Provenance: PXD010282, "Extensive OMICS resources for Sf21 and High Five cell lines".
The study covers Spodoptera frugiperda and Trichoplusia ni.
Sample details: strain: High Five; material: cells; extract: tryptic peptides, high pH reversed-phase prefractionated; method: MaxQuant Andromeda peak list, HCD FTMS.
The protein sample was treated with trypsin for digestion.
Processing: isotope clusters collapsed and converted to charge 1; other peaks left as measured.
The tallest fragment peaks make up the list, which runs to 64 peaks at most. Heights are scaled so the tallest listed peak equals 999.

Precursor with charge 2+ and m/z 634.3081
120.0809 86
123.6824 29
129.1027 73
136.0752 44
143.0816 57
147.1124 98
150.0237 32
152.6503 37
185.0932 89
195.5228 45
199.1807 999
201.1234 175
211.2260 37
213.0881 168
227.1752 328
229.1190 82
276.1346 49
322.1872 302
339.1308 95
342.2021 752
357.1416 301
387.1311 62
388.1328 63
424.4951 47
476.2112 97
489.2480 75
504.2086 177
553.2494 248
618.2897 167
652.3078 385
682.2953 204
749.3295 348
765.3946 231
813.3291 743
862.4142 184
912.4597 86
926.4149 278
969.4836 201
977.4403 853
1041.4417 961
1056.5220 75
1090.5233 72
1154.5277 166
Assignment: LLDIMEGMM[Oxidation]AK [55%]; LLDIMEGM[Oxidation]MAK [40%]
Protein: Adenylate kinase isoenzyme 6 homolog (LOC113501798, A0A7E5WDT5)
Residues: 64-74
Ions assigned (top candidate): y1-H2O (129.1027) | y1 (147.1124) | a2 (199.1807) | y2-NH3 (201.1234) | b2 (227.1752) | int LD (229.1190) | b3 (342.2021) | y5-CH4SO (489.2480) | y5 (553.2494) | y6-CH4SO (618.2897) | y6 (682.2953) | y7-CH4SO (749.3295) | y7 (813.3291) | y8-CH4SO (862.4142) | y8 (926.4149) | y9-CH4SO (977.4403) | y9 (1041.4417) | y10-CH4SO (1090.5233) | y10 (1154.5277)